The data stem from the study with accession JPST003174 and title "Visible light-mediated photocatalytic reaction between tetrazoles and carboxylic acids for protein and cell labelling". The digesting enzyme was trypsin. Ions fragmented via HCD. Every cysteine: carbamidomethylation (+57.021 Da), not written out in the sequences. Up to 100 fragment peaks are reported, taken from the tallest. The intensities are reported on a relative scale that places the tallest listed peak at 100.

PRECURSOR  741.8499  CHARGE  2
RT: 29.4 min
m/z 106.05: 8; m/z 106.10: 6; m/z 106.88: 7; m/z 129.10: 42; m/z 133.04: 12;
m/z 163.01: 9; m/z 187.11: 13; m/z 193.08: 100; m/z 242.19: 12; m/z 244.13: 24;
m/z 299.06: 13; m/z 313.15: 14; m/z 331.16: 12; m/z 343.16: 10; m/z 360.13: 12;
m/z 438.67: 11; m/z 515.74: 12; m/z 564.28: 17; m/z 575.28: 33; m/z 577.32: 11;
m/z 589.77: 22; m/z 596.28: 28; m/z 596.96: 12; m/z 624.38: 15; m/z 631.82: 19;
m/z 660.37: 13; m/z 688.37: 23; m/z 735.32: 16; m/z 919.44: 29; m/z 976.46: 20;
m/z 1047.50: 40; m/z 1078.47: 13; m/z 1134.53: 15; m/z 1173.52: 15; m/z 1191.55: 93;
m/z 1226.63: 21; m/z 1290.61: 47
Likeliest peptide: IKDAM(ox)ICAGASGVSS (98%)
Mods: oxidation on M5
Elemental formula: C59H103N17O23S2
Theoretical neutral mass: 1481.6854 Da
Precursor mass error: -0.1 ppm
Intensity explained: 70%
Observed mass: 1481.685 Da
Specificity: one end was not made by the enzyme
Order taken from the database: I1-K2, D3-M5, C7-A8
Annotated peaks: 106.05: y1 | 133.04: imm(C(cam)) | 187.11: internal VS | 193.08: y2 | 242.19: b2 | 244.13: internal KD | 331.16: y4-H2O | 360.13: internal CAGA | 515.74: b10-NH3++ | 575.28: b5 | 596.28: b12++ | 624.38: b6-CH4SO | 660.37: a6 | 688.37: b6 | 919.44: b8 | 976.46: b9 | 1047.50: b10 | 1134.53: b11 | 1173.52: b12-H2O | 1191.55: b12 | 1290.61: b13